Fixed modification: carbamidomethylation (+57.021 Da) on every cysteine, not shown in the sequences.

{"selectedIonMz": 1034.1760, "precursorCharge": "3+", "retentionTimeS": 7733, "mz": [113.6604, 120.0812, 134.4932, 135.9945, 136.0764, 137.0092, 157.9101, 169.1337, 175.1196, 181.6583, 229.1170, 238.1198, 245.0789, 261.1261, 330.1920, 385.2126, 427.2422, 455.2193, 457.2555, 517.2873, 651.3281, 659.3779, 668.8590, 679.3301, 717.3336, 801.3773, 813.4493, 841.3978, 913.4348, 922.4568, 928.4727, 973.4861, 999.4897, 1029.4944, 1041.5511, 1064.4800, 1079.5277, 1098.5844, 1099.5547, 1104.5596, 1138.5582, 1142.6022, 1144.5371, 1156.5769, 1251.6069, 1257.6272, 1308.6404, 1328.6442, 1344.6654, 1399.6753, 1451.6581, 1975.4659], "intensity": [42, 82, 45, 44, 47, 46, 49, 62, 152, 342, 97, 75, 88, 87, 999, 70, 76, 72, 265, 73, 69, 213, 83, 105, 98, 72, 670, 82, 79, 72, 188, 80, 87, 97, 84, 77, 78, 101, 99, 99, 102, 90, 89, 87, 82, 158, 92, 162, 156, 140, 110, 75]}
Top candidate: TTDVLTHAW[Trp->Kynurenin]DLAAATGQSTDLDPELAVER [outside chance]
Neutral mass: 3099.506 Da
Labelled peaks: y1 at 175.1196, y3-H2O at 385.2126, y7 at 813.4493, b18-H2O++ at 913.4348, b18++ at 922.4568, y8 at 928.4727, b9 at 1029.4944, y9 at 1041.5511, y10-H2O at 1138.5582, b10 at 1144.5371, y10 at 1156.5769, b11 at 1257.6272, b12 at 1328.6442, y12 at 1344.6654, b13 at 1399.6753

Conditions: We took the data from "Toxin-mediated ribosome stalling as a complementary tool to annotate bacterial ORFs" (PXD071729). The sample is from Mycobacterium tuberculosis H37Rv. Cleavage enzyme: trypsin. The mass spectrometer was Orbitrap Eclipse.